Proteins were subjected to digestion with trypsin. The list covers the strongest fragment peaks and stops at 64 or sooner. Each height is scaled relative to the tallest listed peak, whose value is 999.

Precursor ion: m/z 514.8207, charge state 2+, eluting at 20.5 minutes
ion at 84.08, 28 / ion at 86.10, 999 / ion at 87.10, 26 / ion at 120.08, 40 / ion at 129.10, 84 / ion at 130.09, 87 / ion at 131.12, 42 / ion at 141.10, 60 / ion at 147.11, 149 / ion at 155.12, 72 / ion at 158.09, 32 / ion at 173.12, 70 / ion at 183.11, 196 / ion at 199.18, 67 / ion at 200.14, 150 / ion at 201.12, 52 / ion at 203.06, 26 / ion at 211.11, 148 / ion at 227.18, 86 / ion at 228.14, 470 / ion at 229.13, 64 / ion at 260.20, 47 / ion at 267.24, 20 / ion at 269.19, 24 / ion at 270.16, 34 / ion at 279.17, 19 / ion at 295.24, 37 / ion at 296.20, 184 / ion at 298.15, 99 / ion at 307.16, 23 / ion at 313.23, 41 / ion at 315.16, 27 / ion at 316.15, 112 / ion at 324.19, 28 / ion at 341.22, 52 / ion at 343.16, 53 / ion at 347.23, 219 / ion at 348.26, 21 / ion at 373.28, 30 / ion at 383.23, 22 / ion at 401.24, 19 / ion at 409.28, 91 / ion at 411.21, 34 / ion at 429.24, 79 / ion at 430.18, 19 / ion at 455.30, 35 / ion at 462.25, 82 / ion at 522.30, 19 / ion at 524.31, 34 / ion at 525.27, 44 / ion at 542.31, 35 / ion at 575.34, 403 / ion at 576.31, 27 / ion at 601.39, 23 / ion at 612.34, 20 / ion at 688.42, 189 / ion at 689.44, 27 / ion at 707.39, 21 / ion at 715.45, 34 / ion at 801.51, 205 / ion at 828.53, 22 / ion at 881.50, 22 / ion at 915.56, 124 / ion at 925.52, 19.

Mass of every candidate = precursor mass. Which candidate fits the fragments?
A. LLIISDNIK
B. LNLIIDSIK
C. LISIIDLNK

Chosen: B (LNLIIDSIK).

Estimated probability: 99%
Fragment matches: K-NH3 immonium at 84.08, L/I immonium at 86.10, L/I immonium 13C at 87.10, y1-H2O at 129.10, y1-NH3 at 130.09, y1 at 147.11, SI-H2O internal at 183.11, LI-CO internal at 199.18, a2 at 200.14, SI internal at 201.12, DS internal at 203.06, b2-NH3 at 211.11, LI internal at 227.18, b2 at 228.14, y2 at 260.20, y5-H2O(2+) at 279.17, IDS-H2O internal at 298.15, a3 at 313.23, IDS internal at 316.15, b3-NH3 at 324.19, b3 at 341.22, y3 at 347.23, y7(2+) at 401.24, IIDS internal at 429.24, y4 at 462.25, y5 at 575.34, y6 at 688.42, y7 at 801.51, y8 at 915.56